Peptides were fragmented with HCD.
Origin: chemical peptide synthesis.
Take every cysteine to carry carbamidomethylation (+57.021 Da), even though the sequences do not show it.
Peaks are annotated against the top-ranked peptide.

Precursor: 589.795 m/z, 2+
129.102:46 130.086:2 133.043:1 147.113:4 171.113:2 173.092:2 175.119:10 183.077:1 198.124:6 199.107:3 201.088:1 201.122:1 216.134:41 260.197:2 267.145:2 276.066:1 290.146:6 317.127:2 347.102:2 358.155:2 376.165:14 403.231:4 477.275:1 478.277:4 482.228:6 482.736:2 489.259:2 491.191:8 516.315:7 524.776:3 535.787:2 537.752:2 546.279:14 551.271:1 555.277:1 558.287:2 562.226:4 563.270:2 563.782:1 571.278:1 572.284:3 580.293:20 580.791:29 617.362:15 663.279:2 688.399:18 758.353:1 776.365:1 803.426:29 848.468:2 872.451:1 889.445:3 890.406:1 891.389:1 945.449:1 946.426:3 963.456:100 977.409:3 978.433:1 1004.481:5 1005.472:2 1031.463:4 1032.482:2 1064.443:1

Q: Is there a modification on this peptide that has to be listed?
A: The answer is no.

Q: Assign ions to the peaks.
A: y1 +R at 175.119, y2 +D at 290.146, y3 +I at 403.231, y4 +L at 516.315, y5 +T at 617.362, y6 +A at 688.399, y7 +D at 803.426, y8 +C at 963.456, y8 2+ at 482.228, y9 2+ +K at 546.279, b2 +SK at 216.134, b3 +C at 376.165, b4 +D at 491.191, b5 +A at 562.226, b6 +T at 663.279, b7 +L at 776.365, b8 +I at 889.445, b9 +D at 1004.481, y8-H2O at 945.449, y8-NH3 at 946.426, b2-H2O at 198.124, b2-NH3 at 199.107, b3-H2O at 358.155, b7-H2O at 758.353, p-H2O 2+ at 580.791, int AT at 173.092, int CD at 276.066, int CDA at 347.102, Imm-C(cam) at 133.043

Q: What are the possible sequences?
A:
1. SKCDATLIDR (99%)